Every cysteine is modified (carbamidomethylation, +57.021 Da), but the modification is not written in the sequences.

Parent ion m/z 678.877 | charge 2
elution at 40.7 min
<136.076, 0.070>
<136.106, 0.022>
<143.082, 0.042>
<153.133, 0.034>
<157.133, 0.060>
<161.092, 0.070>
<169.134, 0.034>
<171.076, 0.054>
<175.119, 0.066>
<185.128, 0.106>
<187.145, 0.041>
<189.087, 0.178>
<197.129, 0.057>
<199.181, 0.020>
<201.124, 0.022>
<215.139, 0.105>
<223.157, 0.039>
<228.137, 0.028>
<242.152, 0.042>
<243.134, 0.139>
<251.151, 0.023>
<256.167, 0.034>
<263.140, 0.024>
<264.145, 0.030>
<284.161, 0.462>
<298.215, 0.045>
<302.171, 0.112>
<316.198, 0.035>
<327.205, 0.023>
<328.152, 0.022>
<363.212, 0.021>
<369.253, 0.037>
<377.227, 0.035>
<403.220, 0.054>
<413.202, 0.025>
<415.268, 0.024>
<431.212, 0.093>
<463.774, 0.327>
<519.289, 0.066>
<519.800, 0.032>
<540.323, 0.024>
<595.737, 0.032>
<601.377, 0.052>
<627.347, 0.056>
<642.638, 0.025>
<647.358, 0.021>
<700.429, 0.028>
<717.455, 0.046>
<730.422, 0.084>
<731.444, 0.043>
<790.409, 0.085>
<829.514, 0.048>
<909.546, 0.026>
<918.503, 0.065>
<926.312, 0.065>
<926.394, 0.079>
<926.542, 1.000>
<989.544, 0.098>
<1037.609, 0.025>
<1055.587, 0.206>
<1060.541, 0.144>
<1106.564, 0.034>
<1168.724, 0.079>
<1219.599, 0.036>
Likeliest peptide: STLEPVEK[GG]ALR
How sure: very strong
PTMs: a diglycine remnant of ubiquitin on K8
Monoisotopic mass: 1355.7409 Da
Matched intensity: 66%
Annotated peaks: 926.542 [y7], 284.161 [b3-H2O], 463.774 [y7 2+], 1055.587 [y8], 189.087 [b2], 243.134 [internal LE], 302.171 [b3], 185.128 [internal AL], 215.139 [internal TL], 431.212 [b4], 730.422 [y5], 161.092 [a2], 519.289 [y8-H2O 2+], 175.119 [y1], 157.133 [internal AL-CO], 197.129 [internal PV], 403.220 [a4], 171.076 [b2-H2O], 601.377 [y4], 187.145 [internal TL-CO], 169.134 [internal PV-CO], 413.202 [b4-H2O]

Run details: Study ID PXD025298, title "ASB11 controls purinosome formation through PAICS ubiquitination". The origin of the sample is Homo sapiens. SILAC-labelled (Arg10/Lys6 vs light) human kidney cells treated with 1 mM MG132 for 16 h; urea lysis, Lys-C/trypsin digestion, anti-K-ε-GG ubiquitin remnant enrichment, nanoLC-MS/MS on Orbitrap Elite. The sample: material: kidney cells; treatment: proteasome inhibitor MG132; dose: 1 mM; time: 16 hours; medium: SILAC DMEM with 10% dialyzed fetal bovine serum; extract: K-ε-GG ubiquitin remnant peptide enrichment; method: SILAC (heavy Arg10/Lys6 vs light), Orbitrap Elite; silac mix: ASB11 overexpression (heavy) vs empty vector (light). Proteins were subjected to digestion with trypsin. The peptide ions were fragmented by HCD.